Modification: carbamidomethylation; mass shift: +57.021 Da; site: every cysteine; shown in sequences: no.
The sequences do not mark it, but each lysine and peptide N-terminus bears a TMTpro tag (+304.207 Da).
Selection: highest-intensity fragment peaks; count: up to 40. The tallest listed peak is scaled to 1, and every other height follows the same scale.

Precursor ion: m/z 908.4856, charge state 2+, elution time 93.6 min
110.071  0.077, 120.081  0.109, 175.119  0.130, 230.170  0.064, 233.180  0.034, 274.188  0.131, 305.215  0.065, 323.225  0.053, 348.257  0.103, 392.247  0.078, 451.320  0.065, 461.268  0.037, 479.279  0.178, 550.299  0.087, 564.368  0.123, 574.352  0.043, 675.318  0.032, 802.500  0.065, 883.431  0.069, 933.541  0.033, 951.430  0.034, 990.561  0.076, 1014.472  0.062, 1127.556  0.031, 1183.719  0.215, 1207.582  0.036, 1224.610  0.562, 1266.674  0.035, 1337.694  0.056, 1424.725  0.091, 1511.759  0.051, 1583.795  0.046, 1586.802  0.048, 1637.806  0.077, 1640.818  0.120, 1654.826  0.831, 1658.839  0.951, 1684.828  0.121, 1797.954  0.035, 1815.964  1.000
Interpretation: SSIPLMGFEFEVR
Probability: 99%
Modified residues: only the fixed ones | Monoisotopic mass: 1814.9561 Da | Intensity explained: 52% | Bonds covered: 10 of 12 | Measured neutral mass: 1814.957 Da | Residues the ladder does not order: F8-E9, F10-E11
Marked peaks:
  120.08 immonium F
  175.12 y1
  274.19 y2
  305.22 intact tag
  392.25 b1
  461.27 b2-H2O
  479.28 b2
  550.30 y4
  564.37 a3
  574.35 b3-H2O
  675.32 int(PLMGFE)
  802.50 b5
  883.43 y7
  933.54 b6
  990.56 b7
  1014.47 y8
  1127.56 y9
  1207.58 y10-NH3
  1224.61 y10
  1266.67 b9
  1337.69 y11
  1424.73 y12
  1815.96 precursor

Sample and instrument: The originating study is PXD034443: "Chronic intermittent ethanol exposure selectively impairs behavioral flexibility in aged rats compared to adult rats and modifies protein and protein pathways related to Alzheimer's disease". Species: Rattus norvegicus. Sample details: material: hippocampus; time: aged (70 weeks old at start); tmt mix: ethanol gavage and water gavage rats; fraction: 9. The protease used was trypsin. Spectra were acquired on Q Exactive HF.